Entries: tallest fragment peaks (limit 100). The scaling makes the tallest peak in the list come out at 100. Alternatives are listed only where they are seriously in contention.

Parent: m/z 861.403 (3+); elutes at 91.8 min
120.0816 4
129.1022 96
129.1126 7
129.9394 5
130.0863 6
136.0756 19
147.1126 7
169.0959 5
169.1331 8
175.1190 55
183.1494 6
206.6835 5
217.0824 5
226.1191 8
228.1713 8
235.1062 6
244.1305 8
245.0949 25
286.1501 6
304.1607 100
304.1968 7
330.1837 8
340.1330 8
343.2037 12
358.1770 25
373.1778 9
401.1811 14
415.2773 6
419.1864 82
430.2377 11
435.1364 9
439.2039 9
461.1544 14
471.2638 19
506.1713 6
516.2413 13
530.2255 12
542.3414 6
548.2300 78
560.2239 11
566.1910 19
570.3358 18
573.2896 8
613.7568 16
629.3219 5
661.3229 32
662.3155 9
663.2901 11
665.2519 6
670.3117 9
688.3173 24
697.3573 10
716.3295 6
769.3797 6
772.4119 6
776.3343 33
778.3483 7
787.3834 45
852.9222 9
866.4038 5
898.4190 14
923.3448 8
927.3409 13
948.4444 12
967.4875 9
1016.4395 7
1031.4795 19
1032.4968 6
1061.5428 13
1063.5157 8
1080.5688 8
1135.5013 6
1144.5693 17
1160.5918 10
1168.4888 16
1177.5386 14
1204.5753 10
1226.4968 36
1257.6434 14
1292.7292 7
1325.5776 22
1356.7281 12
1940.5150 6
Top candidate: VKDTEDVPM(ox)ILVGNKC(triox)DLEDER
How sure: likely
Competing matches: VKDTEDVP(ox)MILVGNKC(triox)DLEDER [long shot]
Neutral mass: 2581.187 Da
Marked peaks, assuming the first: [(175.12, "y1 +R"), (304.16, "y2 +E"), (419.19, "y3 +D"), (548.23, "y4 +E"), (661.32, "y5 +L"), (776.33, "y6 +D"), (927.34, "y7 +C(triox)"), (1226.50, "y10 +GNK"), (613.76, "y10^2"), (1325.58, "y11 +V"), (663.29, "y11^2"), (898.42, "y15^2"), (228.17, "b2 +VK"), (343.20, "b3 +D"), (573.29, "b5 +TE"), (688.32, "b6 +D"), (787.38, "b7 +V"), (1031.48, "b9 +PM(ox)"), (516.24, "b9^2"), (1144.57, "b10 +I"), (1257.64, "b11 +L"), (629.32, "b11^2"), (1356.73, "b12 +V"), (286.15, "y2-18"), (401.18, "y3-18"), (530.23, "y4-18"), (670.31, "b6-18"), (769.38, "b7-18"), (217.08, "int DT"), (244.13, "int KD"), (245.09, "int PM(ox)"), (461.15, "int DTED"), (471.26, "int PM(ox)IL"), (570.34, "int PM(ox)ILV"), (129.11, "immonium R")]

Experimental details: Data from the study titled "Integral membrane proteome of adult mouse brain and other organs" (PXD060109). Source organism: Mus musculus. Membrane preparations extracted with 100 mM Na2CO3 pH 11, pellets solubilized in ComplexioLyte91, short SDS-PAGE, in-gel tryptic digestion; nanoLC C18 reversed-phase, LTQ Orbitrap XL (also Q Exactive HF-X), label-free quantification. Experimental condition: genotype: wild type; material: spleen; extract: integral membrane fraction (carbonate-extracted); time: adult. Cleavage enzyme: trypsin.